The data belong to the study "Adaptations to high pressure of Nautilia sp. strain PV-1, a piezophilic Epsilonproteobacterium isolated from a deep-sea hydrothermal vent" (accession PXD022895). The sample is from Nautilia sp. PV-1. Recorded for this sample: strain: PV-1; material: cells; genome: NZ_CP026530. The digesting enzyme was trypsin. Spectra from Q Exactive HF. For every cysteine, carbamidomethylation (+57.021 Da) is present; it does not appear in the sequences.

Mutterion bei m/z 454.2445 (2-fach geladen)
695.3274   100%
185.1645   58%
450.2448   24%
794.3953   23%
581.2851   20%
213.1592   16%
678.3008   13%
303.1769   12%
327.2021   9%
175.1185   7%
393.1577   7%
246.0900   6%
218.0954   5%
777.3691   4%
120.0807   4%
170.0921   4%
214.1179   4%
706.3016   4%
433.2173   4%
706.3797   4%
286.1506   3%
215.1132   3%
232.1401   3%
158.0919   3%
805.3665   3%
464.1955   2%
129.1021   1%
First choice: IVNMFAGR
Confidence: secure
Runners-up: -
Formula: C40H66N12O10S | Monoisotopic mass: 906.4746 Da | Intensity explained: 96% | Bond coverage: 7 of 7 | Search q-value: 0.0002 | Protein match: Acetolactate synthase small subunit (ilvN, B9L9A5) | Order taken from the database: none
Fragment assignments:
y1: 175.1185
y2: 232.1401
y3: 303.1769
y4: 450.2448
y5: 581.2851
y6: 695.3274
y7: 794.3953
b2: 213.1592
b3: 327.2021
y1-NH3: 158.0919
y2-NH3: 215.1132
y3-NH3: 286.1506
y4-NH3: 433.2173
y6-NH3: 678.3008
y7-NH3: 777.3691
a2: 185.1645
int(VN): 214.1179
int(NM-CO): 218.0954
int(NM): 246.0900
int(NMF): 393.1577
int(NMFA): 464.1955
immonium F: 120.0807